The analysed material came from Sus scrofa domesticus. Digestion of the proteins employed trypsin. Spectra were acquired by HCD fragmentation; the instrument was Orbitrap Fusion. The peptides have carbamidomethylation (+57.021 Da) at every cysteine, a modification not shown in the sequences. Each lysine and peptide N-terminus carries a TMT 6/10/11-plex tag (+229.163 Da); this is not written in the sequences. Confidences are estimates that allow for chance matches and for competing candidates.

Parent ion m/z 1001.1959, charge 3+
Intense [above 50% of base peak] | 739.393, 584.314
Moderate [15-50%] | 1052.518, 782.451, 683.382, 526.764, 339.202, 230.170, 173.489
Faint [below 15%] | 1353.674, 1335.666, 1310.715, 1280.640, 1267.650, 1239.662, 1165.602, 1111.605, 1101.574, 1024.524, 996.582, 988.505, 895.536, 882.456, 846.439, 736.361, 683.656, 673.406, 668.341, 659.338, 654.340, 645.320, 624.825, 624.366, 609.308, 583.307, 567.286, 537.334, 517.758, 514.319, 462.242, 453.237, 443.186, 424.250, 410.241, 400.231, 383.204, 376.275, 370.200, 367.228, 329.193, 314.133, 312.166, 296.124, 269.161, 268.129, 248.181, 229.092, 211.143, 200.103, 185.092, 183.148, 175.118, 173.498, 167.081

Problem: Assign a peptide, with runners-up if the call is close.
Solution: HGLSDPSEITSPIQAQDTIVVPSAPGR, probability 99%

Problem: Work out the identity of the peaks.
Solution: {"internal PS-18": 167.081, "y1": 175.118, "internal PI-28": 183.148, "internal PS": 185.092, "internal QA": 200.103, "internal PI": 211.143, "cleaved tag": 230.170, "internal PSE-18": 296.124, "y3-17": 312.166, "internal PSE": 314.133, "y3": 329.193, "internal PIQ": 339.202, "b1": 367.228, "b5^2+": 370.200, "y4-17": 383.204, "y4": 400.231, "internal PIQA": 410.241, "b2": 424.250, "internal QAQD": 443.186, "b7-18^2+": 453.237, "b7^2+": 462.242, "b8-18^2+": 517.758, "b8^2+": 526.764, "b3": 537.334, "y6-17": 567.286, "b9^2+": 583.307, "y6": 584.314, "b4": 624.366, "b10-18^2+": 624.825, "b11-18^2+": 668.341, "y7": 683.382, "b5": 739.393, "y8": 782.451, "b14^2+": 846.439, "y9": 895.536, "y10": 996.582, "a8": 1024.524, "b8": 1052.518, "b19-18^2+": 1101.574, "y11": 1111.605, "b9": 1165.602, "y12": 1239.662, "y13": 1310.715, "b11-18": 1335.666, "b11": 1353.674}

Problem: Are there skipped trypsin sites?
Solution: No.